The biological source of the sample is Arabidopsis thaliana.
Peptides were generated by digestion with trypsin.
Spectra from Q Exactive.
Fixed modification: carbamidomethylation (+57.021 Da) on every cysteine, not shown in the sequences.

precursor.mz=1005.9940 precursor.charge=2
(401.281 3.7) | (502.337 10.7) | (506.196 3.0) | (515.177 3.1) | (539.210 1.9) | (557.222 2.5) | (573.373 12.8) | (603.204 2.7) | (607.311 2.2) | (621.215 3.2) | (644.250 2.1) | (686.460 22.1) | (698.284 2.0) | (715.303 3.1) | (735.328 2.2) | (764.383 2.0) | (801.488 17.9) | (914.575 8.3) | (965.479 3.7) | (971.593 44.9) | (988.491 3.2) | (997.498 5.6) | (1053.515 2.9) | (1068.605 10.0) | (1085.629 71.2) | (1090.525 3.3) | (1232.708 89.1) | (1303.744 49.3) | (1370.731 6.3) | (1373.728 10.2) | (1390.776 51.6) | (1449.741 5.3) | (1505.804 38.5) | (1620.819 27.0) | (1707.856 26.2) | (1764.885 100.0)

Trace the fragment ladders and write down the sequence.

From precursor m/z 1005.9940 and charge 2+, the neutral mass comes to 2009.973 Da.

y series from the C-terminal end, starting value H2O + H+ (19.018):
y? 502.337: +483.319 = an unread stretch
y? 573.373: +71.036 = A
y? 686.460: +113.087 = L/I
y? 801.488: +115.028 = D
y? 914.575: +113.087 = L/I
y? 971.593: +57.018 = G
y? 1085.629: +114.036 = N
y? 1232.708: +147.079 = F
y? 1303.744: +71.036 = A
y? 1390.776: +87.032 = S
y? 1505.804: +115.028 = D
y? 1620.819: +115.015 = D
y? 1707.856: +87.037 = S
y? 1764.885: +57.029 = G
Whole peptide (MH+) minus the last y ion: 246.10 = maybe M(+15.99) + V; order not shown

b-ion ladder, read starting at the N-terminus, from a single proton (1.007):
b? 506.196: +505.189 = an unread stretch
b? 621.215: +115.019 = D

That gives (246.10 Da)GSDDSAFNGLDLA(483.319 Da); these steps do not settle the rest. Leu and Ile weigh the same, so both are written L.

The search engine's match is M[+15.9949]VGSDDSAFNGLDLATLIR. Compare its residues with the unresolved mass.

246.10 Da is M[+15.9949]V, whose residues add up to 246.104.
483.319 Da is TLIR, whose residues add up to 483.317.
Calculated mass 2009.973 Da; observed 2009.973 Da.

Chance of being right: 0.99
Ions assigned:
mz,ion
502.337,y4
506.196,b5
557.222,b6-CH4SO
573.373,y5
603.204,b6-H2O
621.215,b6
686.460,y6
801.488,y7
914.575,y8
971.593,y9
997.498,p-NH3++
1068.605,y10-NH3
1085.629,y10
1232.708,y11
1303.744,y12
1390.776,y13
1505.804,y14
1620.819,y15
1707.856,y16
1764.885,y17